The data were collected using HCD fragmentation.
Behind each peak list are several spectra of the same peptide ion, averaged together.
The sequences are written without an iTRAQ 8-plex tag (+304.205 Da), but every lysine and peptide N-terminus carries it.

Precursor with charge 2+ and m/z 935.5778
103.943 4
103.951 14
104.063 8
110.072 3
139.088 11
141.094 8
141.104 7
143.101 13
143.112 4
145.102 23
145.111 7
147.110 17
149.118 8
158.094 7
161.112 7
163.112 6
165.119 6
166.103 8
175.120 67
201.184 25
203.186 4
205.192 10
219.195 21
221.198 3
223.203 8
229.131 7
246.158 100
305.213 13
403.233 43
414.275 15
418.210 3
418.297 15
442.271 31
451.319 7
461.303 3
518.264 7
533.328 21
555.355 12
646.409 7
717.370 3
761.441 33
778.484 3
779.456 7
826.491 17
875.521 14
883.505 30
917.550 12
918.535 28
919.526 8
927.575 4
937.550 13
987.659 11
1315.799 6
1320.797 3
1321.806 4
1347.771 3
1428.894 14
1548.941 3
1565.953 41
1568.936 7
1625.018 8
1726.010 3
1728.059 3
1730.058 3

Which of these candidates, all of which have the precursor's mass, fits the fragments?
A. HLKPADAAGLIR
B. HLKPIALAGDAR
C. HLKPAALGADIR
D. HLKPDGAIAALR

Answer: B
Matches among the b and y ions: 7 for A, 10 for B, 8 for C and 7 for D.

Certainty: near certain
Assigned peaks: 246.158: y2; 175.120: y1; 442.271: b1; 883.505: y9; 414.275: a1; 1428.894: y11; 305.213: whole tag; 555.355: b2; 987.659: b3; 1625.018: b10; 229.131: y2-NH3; 158.094: y1-NH3; 1315.799: y10; 110.072: immonium H; 418.210: y4